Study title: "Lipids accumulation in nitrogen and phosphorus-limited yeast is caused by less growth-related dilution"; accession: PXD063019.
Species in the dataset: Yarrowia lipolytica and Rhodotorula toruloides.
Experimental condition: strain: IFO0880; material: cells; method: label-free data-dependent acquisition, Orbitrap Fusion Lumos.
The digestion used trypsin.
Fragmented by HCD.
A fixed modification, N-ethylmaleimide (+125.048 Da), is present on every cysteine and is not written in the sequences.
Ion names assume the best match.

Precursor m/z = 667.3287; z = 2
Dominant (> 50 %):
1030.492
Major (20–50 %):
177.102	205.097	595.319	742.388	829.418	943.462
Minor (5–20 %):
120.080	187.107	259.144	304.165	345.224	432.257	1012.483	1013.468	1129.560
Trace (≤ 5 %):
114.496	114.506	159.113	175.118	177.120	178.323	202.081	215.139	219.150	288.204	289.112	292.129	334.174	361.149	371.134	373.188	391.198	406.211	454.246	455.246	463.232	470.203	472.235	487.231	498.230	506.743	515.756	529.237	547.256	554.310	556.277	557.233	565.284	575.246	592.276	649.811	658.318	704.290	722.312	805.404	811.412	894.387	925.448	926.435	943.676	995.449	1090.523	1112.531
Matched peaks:
| m/z | ion |
|---|---|
| 175.12 | y1+ |
| 288.20 | y2+ |
| 345.22 | y3+ |
| 432.26 | y4+ |
| 595.32 | y5+ |
| 742.39 | y6+ |
| 829.42 | y7+ |
| 943.46 | y8+ |
| 472.24 | y8++ |
| 1030.49 | y9+ |
| 515.76 | y9++ |
| 1129.56 | y10+ |
| 565.28 | y10++ |
| 205.10 | b2+ |
| 304.17 | b3+ |
| 391.20 | b4+ |
| 592.28 | b6+ |
| 811.41 | y7-H2O+ |
| 406.21 | y7-H2O++ |
| 925.45 | y8-H2O+ |
| 926.44 | y8-NH3+ |
| 463.23 | y8-H2O++ |
| 1012.48 | y9-H2O+ |
| 1013.47 | y9-NH3+ |
| 506.74 | y9-H2O++ |
| 1112.53 | y10-NH3+ |
| 556.28 | y10-H2O++ |
| 373.19 | b4-H2O+ |
| 487.23 | b5-H2O+ |
| 575.25 | b6-NH3+ |
| 722.31 | b7-NH3+ |
| 177.10 | a2+ |
| 658.32 | p-H2O++ |
| 159.11 | VS-CO internal |
| 187.11 | VS internal |
| 202.08 | SN internal |
| 289.11 | SNS internal |
| 334.17 | FVS internal |
| 120.08 | F immonium |
Rank 1: GFVSNSFYSGLR
Reliability: 0.99
Modified residues: none | Bond coverage: 10 of 11 | Precursor neutral mass: 1332.643 Da | Order not fixed by the main ion series: G1-F2